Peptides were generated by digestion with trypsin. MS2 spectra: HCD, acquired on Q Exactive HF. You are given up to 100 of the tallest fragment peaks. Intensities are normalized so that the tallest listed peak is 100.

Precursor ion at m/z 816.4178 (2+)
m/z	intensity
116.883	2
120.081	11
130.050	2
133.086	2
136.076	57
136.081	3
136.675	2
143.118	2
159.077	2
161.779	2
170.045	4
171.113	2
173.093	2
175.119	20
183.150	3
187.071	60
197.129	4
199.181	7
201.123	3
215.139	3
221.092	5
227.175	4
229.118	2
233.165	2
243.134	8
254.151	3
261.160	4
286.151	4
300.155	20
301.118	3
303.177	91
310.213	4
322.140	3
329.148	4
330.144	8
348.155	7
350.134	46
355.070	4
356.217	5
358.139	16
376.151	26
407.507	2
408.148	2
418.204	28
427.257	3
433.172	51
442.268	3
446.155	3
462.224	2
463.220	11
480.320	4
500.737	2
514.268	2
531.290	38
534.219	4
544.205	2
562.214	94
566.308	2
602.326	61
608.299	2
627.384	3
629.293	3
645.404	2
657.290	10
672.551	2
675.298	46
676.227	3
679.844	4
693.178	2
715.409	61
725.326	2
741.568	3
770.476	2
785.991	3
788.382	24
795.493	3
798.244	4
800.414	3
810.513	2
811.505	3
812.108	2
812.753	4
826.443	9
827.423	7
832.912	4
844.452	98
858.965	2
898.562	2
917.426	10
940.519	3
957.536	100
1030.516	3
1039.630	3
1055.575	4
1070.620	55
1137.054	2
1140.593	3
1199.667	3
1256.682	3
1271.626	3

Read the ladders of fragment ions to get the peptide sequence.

The precursor, m/z 816.4178 with charge state 2+, has neutral mass 1630.821 Da.

y-ion series, C-terminus onward, starting at 19.018 (water plus a proton):
y1 175.119: +156.101 = R
y2 303.177: +128.058 = Q
y3 418.204: +115.027 = D
y4 531.290: +113.086 = L/I
y5 602.326: +71.036 = A
y6 715.409: +113.083 = L/I
y7 844.452: +129.043 = E
y8 957.536: +113.084 = L/I
y9 1070.620: +113.084 = L/I
y10 1199.667: +129.047 = E
y11 1256.682: +57.015 = G
Delta (MH+ - last y): 375.15 = a gap (residues unknown)

We read the b series from the N-terminus, starting from a proton (1.007):
b? 376.151: +375.144 = a gap (residues unknown)
b? 433.172: +57.021 = G
b? 562.214: +129.042 = E
b? 675.298: +113.084 = L/I
b? 788.382: +113.084 = L/I
b? 917.426: +129.044 = E
b? 1030.516: +113.090 = L/I

The steps fix {375.144}GELLELALDQR, where a mass stands for residues that they leave open. Leu and Ile weigh the same, so both are written L.

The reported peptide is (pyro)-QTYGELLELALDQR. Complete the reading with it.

Gap 375.144 -> (pyro)-QTY (375.143)
Whole peptide: calculated 1630.820 Da, measured 1630.821.

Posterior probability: 99%
Annotation:
136.08: Y immonium
159.08: GE-CO internal
175.12: y1+
187.07: GE internal
199.18: LL-CO internal
201.12: LD-CO internal
215.14: EL-CO internal
221.09: YG internal
227.18: LL internal
229.12: LD internal
243.13: EL internal
286.15: y2-NH3+
300.16: GEL internal
303.18: y2+
322.14: TYG internal
348.16: a3+
350.13: YGE internal
356.22: ELL internal
358.14: b3-H2O+
376.15: b3+
418.20: y3+
427.26: LELA internal
433.17: b4+
463.22: YGEL internal
531.29: y4+
534.22: a5+
544.21: b5-H2O+
562.21: b5+
602.33: y5+
657.29: b6-H2O+
675.30: b6+
715.41: y6+
788.38: b7+
826.44: y7-H2O+
827.42: y7-NH3+
844.45: y7+
917.43: b8+
940.52: y8-NH3+
957.54: y8+
1030.52: b9+
1070.62: y9+
1199.67: y10+
1256.68: y11+